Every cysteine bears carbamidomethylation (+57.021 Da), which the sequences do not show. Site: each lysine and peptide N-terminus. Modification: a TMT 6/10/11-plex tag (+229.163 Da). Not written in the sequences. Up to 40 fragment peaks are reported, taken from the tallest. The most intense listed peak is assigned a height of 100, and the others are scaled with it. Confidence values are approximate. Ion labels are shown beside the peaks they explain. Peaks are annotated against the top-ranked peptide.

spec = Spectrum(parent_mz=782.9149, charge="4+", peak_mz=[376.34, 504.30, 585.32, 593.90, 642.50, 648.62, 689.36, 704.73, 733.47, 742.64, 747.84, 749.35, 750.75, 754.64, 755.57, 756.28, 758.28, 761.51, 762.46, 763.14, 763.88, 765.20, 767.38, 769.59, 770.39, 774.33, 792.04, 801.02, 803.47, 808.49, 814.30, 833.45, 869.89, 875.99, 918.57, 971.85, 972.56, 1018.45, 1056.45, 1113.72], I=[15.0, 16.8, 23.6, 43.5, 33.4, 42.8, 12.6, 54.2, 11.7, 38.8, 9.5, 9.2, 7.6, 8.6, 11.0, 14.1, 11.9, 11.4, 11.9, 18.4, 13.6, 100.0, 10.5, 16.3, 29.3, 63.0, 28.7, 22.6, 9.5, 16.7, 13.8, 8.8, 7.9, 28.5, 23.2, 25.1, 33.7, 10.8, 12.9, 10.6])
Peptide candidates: no reliable match

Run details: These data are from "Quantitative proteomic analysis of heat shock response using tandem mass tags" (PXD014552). The sample was obtained from Saccharomyces cerevisiae. Sample details: run type: fraction series; method: TMT 2-plex, multinotch SPS-MS3, Orbitrap Fusion; fraction: super-fraction 4. MS2 resolution: low (0.5 m/z tolerance).